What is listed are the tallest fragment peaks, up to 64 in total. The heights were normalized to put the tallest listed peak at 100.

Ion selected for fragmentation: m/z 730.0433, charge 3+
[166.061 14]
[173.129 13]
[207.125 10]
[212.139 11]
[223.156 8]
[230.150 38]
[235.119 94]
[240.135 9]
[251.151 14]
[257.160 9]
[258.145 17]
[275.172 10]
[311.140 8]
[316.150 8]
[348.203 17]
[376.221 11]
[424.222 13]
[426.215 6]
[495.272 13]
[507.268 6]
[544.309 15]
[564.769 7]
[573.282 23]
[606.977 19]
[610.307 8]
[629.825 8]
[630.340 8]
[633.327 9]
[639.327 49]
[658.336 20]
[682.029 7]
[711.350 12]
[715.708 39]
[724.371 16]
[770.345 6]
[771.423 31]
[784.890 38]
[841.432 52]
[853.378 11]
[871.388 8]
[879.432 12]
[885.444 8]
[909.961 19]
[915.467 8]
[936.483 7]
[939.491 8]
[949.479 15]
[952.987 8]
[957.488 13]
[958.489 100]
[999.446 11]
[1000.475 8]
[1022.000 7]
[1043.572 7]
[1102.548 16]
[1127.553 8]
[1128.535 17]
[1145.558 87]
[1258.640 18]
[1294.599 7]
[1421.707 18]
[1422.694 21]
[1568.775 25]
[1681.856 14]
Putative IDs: {"(carb)-TKPHLFYIPGRMC(cam)PATQK": "99%"}
Modified residues: carbamylation on the N-terminus and carbamidomethylation on C13; Monoisotopic mass: 2187.1081 Da; Precursor error: -0.0 ppm; Cleavages seen: 11 of 17; Species: Homo sapiens; Order not shown by the fragments: P9-C13, P14-A15, Q17-K18
Marked peaks: 275.172 [y2]; 376.221 [y3]; 544.309 [y5]; 1145.558 [y10]; 573.282 [y10^2]; 1258.640 [y11]; 629.825 [y11^2]; 1421.707 [y12]; 711.350 [y12^2]; 1568.775 [y13]; 784.890 [y13^2]; 1681.856 [y14]; 841.432 [y14^2]; 909.961 [y15^2]; 606.977 [y15^3]; 958.489 [y16^2]; 639.327 [y16^3]; 682.029 [y17^3]; 507.268 [b4]; 1043.572 [b8]; 957.488 [b16^2]; 257.160 [y2-H2O]; 258.145 [y2-NH3]; 1127.553 [y10-H2O]; 1128.535 [y10-NH3]; 564.769 [y10-NH3^2]; 949.479 [y16-H2O^2]; 724.371 [precursor-NH3^3]; 207.125 [PH-CO internal]; 223.156 [HL-CO internal]; 235.119 [PH internal]; 251.151 [HL internal]; 311.140 [FY internal]; 348.203 [PHL internal]; 424.222 [LFY internal]; 495.272 [PHLF internal]; 658.336 [PHLFY internal]; 771.423 [PHLFYI internal]

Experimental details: The specimen is from Homo sapiens. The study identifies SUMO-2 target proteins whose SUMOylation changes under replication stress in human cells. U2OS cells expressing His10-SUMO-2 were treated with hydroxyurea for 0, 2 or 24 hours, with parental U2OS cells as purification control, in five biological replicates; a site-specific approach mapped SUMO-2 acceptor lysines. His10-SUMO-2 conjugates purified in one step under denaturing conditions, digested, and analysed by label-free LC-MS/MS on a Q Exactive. Protease for the digest: trypsin. Precursors were fragmented using HCD.